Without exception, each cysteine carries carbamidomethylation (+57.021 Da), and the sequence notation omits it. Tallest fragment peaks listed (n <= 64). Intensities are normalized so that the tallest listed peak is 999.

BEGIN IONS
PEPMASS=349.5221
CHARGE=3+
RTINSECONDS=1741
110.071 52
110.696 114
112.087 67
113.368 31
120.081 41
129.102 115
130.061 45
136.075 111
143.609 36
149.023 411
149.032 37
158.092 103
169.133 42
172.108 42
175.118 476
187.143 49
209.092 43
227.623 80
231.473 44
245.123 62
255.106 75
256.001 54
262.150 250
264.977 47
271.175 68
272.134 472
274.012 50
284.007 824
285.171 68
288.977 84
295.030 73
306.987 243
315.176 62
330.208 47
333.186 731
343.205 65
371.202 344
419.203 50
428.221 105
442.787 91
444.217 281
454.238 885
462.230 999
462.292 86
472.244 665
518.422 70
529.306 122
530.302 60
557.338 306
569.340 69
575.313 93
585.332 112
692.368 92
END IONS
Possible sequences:
  RDVTLEASR: 99%
Precursor error: -6.8 ppm
Matched intensity: 64%
Stretches of unproven order: R1-D2
Assigned peaks:
immonium R-NH3 112.087
y1-NH3 158.092
y1 175.118
b4-H2O 2+ 227.623
y2-NH3 245.123
b2-NH3 255.106
y2 262.150
b2 272.134
y3-H2O 315.176
y3 333.186
a3 343.205
b3 371.202
y4-H2O 444.217
b4-H2O 454.238
y4 462.230
b4 472.244
a5 557.338
y5 575.313
b5 585.332

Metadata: Sampled organism(s): Homo sapiens. Digestion of the proteins employed trypsin. The technique used to fragment the peptides was HCD.